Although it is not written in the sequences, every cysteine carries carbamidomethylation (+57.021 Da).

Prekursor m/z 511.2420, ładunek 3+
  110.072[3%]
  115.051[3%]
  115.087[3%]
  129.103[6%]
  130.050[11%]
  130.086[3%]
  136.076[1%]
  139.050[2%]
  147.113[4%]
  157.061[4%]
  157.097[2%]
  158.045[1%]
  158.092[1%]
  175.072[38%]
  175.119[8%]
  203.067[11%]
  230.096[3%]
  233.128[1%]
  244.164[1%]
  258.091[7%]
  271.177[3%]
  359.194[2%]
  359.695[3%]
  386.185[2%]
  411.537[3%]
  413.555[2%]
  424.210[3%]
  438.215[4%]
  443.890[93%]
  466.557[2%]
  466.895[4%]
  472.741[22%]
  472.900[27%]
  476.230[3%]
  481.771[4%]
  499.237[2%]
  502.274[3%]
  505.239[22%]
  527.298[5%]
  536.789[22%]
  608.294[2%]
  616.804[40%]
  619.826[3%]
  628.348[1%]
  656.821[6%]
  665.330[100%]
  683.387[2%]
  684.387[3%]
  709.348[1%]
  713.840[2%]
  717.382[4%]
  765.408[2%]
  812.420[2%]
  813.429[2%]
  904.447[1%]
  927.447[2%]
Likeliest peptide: DSPCKPRENCLR
Confidence in the match: confident, 99%
PTMs: only the fixed ones
Calculated monoisotopic mass: 1530.7031 Da
Cleavages seen: 7 of 11
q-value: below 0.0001
Protein: Dipeptidyl peptidase 1 (Ctsc, P97821)
Residues: 327-338
Taxon: Mus musculus
Peak assignments:
y1-NH3	158.092
a2	175.072
y1	175.119
b2	203.067
internal PC-CO	230.096
internal PC	258.091
y2-NH3	271.177
internal PCK	386.185
y9(3+)	411.537
y6(2+)	424.210
y10(3+)	443.890
y7(2+)	472.741
y11(3+)	472.900
precursor-H2O(3+)	505.239
y8(2+)	536.789
y9-NH3(2+)	608.294
y9(2+)	616.804
y10-NH3(2+)	656.821
y10(2+)	665.330
y7-NH3	927.447

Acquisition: The biological source of the sample is Mus musculus. Conditions of this sample: material: primary hepatocytes; genotype: liver-specific Cluh knockout. Digestion of the proteins employed trypsin. The mass spectrometer used was Q Exactive, with HCD as the fragmentation method.